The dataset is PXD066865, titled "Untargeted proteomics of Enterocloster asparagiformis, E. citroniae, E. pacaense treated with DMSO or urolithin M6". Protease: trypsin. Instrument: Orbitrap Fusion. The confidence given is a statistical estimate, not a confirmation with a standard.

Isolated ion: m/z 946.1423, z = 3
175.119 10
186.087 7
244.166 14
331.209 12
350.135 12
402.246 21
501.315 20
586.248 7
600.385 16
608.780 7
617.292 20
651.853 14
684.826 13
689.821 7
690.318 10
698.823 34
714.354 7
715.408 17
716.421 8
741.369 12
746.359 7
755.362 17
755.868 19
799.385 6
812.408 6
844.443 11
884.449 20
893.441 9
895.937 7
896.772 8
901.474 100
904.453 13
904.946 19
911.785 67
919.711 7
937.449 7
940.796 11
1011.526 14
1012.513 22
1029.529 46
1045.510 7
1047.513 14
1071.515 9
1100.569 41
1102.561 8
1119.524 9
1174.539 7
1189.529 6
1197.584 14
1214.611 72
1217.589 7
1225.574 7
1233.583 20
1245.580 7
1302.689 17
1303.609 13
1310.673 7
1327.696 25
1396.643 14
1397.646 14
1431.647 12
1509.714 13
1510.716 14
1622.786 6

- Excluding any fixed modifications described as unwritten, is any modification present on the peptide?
  Nope.

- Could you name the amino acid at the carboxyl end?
  Arginine, written R.

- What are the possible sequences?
  - NPSTGEKGIYGEYLINAQGEDVVAGVR, 99%

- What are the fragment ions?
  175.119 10 y1
186.087 7 int. NA
244.166 14 n/a
331.209 12 y3
350.135 12 int. YGE
402.246 21 y4
501.315 20 y5
586.248 7 b6
600.385 16 y6
608.780 7 b12-NH3 2+
617.292 20 b12 2+
651.853 14 n/a
684.826 13 n/a
689.821 7 b13-H2O 2+
690.318 10 b13-NH3 2+
698.823 34 b13 2+
714.354 7 n/a
715.408 17 y7
716.421 8 n/a
741.369 12 n/a
746.359 7 b14-H2O 2+
755.362 17 b14 2+
755.868 19 b14 2+ isotope
799.385 6 n/a
812.408 6 n/a
844.443 11 y8
884.449 20 b9
893.441 9 n/a
895.937 7 b17-NH3 2+
896.772 8 n/a
901.474 100 y9
904.453 13 b17 2+
904.946 19 n/a
911.785 67 n/a
919.711 7 n/a
937.449 7 n/a
940.796 11 n/a
1011.526 14 y10-H2O
1012.513 22 y10-NH3
1029.529 46 y10
1045.510 7 n/a
1047.513 14 b10
1071.515 9 n/a
1100.569 41 y11
1102.561 8 n/a
1119.524 9 n/a
1174.539 7 n/a
1189.529 6 n/a
1197.584 14 y12-NH3
1214.611 72 y12
1217.589 7 n/a
1225.574 7 n/a
1233.583 20 b12
1245.580 7 n/a
1302.689 17 n/a
1303.609 13 n/a
1310.673 7 y13-NH3
1327.696 25 y13
1396.643 14 b13
1397.646 14 b13 isotope
1431.647 12 n/a
1509.714 13 b14
1510.716 14 b14 isotope
1622.786 6 n/a

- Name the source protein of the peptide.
  Pyruvate, phosphate dikinase (ppdK, A0A3E2VQK9, Enterocloster citroniae), residues 260 to 286; the same sequence is also encoded elsewhere (other genes: 2).

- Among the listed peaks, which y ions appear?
  y1, y3, y4, y5, y6, y7, y8, y9, y10, y11, y12 and y13.

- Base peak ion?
  m/z 901.474 represents y9, namely the last 9 residues (GEDVVAGVR), charge 1+.

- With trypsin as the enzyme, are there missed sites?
  Missed after K7; count 1.